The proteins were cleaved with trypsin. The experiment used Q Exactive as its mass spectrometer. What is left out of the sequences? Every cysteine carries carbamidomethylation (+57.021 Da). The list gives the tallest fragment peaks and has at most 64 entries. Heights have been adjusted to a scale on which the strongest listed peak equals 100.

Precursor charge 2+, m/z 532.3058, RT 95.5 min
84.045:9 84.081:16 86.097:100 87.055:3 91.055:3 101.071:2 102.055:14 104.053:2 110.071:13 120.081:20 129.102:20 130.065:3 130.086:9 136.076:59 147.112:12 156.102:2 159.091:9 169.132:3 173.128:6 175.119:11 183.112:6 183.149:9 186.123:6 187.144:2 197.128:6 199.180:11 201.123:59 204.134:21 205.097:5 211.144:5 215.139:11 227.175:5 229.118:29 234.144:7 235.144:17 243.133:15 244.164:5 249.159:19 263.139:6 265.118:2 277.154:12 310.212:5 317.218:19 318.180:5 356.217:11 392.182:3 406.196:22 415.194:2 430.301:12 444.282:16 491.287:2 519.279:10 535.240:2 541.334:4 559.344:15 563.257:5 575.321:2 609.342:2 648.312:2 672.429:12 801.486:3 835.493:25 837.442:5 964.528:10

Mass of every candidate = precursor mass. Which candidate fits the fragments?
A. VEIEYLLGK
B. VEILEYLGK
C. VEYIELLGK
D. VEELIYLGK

Selected: C, VEYIELLGK.

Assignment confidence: 99%
Peak annotations: 86.10 is immonium L/I, 201.12 is a2, 136.08 is immonium Y, 229.12 is b2, 835.49 is y7, 406.20 is internal EYI, 204.13 is y2, 129.10 is y1-H2O, 317.22 is y3, 249.16 is internal YI-CO, 84.08 is immonium K-NH3, 559.34 is y5, 243.13 is internal IE, 102.06 is immonium E, 430.30 is y4, 147.11 is y1, 672.43 is y6, 277.15 is internal YI, 356.22 is internal IEL, 199.18 is internal LL-CO, 215.14 is internal IE-CO, 964.53 is y8, 519.28 is internal YIEL, 84.05 is immonium E-H2O, 130.09 is y1-NH3, 186.12 is y2-H2O, 227.18 is internal LL, 541.33 is y5-H2O, 392.18 is b3, 535.24 is internal EYIE